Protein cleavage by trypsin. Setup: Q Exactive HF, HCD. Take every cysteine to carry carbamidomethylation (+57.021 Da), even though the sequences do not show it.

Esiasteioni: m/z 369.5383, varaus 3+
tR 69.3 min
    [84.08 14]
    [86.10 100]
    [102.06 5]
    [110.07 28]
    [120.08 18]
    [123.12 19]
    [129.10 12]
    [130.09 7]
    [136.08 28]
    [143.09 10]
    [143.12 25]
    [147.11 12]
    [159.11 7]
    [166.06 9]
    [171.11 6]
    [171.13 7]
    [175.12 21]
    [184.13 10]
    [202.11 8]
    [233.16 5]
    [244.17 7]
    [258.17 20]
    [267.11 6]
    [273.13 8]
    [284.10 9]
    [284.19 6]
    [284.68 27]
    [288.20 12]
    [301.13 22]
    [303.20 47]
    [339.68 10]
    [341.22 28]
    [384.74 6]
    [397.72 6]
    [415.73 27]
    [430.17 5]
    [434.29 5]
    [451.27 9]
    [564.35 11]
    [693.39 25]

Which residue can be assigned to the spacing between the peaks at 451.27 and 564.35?
The observed gap, 113.08, agrees with the residue mass of leucine or isoleucine (L/I), 113.08.

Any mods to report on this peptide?
No, there is none to report.

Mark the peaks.
175.12 y1, 288.20 y2, 451.27 y3, 564.35 y4, 693.39 y5, 415.73 y6 2+, 267.11 int(HE), 273.13 int(YH-CO), 301.13 int(YH), 430.17 int(YHE), 86.10 L/I immonium, 102.06 E immonium, 110.07 H immonium, 136.08 Y immonium

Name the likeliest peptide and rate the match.
1. LYHELYLR 99%

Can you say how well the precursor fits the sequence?
Theoretical m/z = 369.5380, thus error = +0.9 ppm.

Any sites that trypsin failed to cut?
The peptide contains none.